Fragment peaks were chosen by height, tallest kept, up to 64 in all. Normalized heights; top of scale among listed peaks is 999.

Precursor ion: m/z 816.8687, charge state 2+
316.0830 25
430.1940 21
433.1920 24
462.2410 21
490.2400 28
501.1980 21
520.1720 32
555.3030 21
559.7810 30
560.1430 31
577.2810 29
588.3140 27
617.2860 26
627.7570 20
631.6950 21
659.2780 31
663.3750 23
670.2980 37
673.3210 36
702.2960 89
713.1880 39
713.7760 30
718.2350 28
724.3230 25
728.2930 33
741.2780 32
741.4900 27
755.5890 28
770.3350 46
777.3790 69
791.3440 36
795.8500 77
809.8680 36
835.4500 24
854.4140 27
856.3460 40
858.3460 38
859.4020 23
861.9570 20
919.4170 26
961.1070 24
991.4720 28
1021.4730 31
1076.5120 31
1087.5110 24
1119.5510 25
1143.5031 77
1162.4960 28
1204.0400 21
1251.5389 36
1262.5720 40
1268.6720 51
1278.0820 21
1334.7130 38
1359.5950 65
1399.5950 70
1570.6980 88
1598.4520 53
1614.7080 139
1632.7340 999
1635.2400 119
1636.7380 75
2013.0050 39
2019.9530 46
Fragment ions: 728.2930 -> y5, 856.3460 -> y6 +Q, 1143.5031 -> y9 +SSL, 490.2400 -> b4, 577.2810 -> b5 +S, 777.3790 -> b7 +SL, 433.1920 -> y3-17, 462.2410 -> a4, 1632.7340 -> p
Leading candidate: (pyro)-QQHLSSLQDYM(ox)QR - strong
Modified residues: cyclisation to pyroglutamate on the N-terminus and oxidation on M11; Formula: C68H105N21O24S; Share of listed intensity explained: 38%; Backbone bonds with an ion: 4 of 12; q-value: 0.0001; Source protein: Periplakin (PPL, O60437); Species: Homo sapiens; Measured neutral mass: 1631.723 Da; Order not shown by the fragments: Q1-L4, S6-L7, D9-R13

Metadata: The sample was prepared from Homo sapiens. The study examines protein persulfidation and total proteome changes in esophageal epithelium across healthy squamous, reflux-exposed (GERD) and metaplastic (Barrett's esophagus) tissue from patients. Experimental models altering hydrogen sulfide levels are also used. Conditions of this sample: material: esophageal biopsy. The peptides result from digestion with trypsin. The measurements were made on timsTOF Pro 2.